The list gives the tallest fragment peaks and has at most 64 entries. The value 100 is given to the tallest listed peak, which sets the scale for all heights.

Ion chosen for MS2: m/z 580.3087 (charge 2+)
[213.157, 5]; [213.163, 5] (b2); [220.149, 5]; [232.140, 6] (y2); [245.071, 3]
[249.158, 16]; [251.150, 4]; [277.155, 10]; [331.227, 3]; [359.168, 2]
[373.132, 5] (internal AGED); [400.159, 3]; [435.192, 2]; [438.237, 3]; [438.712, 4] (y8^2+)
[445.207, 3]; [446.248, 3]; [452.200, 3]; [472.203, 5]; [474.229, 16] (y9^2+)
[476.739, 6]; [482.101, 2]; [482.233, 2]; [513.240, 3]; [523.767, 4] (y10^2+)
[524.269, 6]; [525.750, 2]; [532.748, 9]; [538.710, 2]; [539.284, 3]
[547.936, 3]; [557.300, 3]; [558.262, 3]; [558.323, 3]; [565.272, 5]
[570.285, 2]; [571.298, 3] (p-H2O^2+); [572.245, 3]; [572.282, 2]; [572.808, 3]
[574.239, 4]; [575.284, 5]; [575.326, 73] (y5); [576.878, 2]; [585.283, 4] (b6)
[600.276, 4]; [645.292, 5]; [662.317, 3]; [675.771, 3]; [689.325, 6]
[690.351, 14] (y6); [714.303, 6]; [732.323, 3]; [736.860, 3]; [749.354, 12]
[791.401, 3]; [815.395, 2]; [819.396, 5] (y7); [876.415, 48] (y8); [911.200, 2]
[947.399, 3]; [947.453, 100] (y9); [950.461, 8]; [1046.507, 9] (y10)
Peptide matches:
#1 IVAGEDPFVGR - confident
Mods: none
Theoretical neutral mass: 1158.6033 Da
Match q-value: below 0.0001
From protein: NuA3 HAT complex component PDP3 (PDP3, Q06188)
Protein positions: 127-137
Neutral mass: 1158.603 Da
Order taken from the database: P7-V9, G10-R11

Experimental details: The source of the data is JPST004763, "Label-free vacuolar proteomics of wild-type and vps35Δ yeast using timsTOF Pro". Sample source (organism): Saccharomyces cerevisiae. The proteins were cleaved with trypsin. The peptides were measured on timsTOF Pro.